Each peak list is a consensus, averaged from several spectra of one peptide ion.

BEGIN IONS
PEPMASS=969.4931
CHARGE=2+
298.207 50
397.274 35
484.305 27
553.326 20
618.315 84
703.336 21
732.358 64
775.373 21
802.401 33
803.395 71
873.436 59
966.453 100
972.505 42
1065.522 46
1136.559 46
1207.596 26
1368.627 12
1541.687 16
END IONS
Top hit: VVVVSSC[Carbamidomethyl]AAVYANPNYPK (99%)
Calculated monoisotopic mass: 1936.9717 Da; Explained intensity: 93%
Labelled peaks: 618.315 y5; 732.358 y6; 803.395 y7; 966.453 y8; 1065.522 y9; 1136.559 y10; 1207.596 y11; 1541.687 y14; 298.207 b3; 397.274 b4; 484.305 b5; 802.401 b8; 873.436 b9; 972.505 b10; 553.326 b6-18

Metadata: Taxonomy: Zea mays. Fragmented by CID.